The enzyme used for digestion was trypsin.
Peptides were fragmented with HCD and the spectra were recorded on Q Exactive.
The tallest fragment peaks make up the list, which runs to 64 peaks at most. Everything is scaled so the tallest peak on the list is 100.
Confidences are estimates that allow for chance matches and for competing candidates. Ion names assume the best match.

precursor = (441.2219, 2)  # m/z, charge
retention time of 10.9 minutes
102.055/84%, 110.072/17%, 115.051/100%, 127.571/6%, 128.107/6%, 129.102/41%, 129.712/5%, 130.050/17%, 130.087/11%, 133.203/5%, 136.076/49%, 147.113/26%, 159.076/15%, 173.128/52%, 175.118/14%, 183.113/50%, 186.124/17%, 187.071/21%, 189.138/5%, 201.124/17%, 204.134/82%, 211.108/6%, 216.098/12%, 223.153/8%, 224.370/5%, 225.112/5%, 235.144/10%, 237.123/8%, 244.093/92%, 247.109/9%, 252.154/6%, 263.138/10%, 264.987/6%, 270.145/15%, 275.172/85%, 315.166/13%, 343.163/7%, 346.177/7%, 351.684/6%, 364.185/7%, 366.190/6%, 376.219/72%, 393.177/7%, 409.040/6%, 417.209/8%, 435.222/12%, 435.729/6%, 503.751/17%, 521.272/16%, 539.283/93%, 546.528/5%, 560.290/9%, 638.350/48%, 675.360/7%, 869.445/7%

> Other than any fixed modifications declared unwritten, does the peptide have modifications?
No, nothing to report.

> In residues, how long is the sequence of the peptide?
A total of 9 residues.

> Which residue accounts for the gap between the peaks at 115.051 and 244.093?
With a residue mass of 129.043, glutamate (E) matches the gap of 129.042.

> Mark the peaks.
* 147.113 = y1
* 204.134 = y2
* 275.172 = y3
* 376.219 = y4
* 539.283 = y5
* 270.145 = y5^2+
* 638.350 = y6
* 115.051 = b2
* 244.093 = b3
* 343.163 = b4
* 129.102 = y1-H2O
* 130.087 = y1-NH3
* 186.124 = y2-H2O
* 521.272 = y5-H2O
* 216.098 = a3
* 315.166 = a4
* 159.076 = internal-GE-CO
* 187.071 = internal-GE
* 235.144 = internal-VY-CO
* 263.138 = internal-VY
* 346.177 = internal-VYT-H2O
* 364.185 = internal-VYT
* 393.177 = internal-YTAG
* 435.222 = internal-VYTA
* 102.055 = imm(E)
* 136.076 = imm(Y)

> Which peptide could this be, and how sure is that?
GGEVYTAGK - secure, 99%

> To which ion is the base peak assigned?
You are looking at b2 at m/z 115.051, which corresponds to the first 2 residues (GG), charge 1+.

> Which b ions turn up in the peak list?
b2, b3 and b4.

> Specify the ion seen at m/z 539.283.
You are looking at y5 at m/z 539.283, which corresponds to the last 5 residues (YTAGK), charge 1+.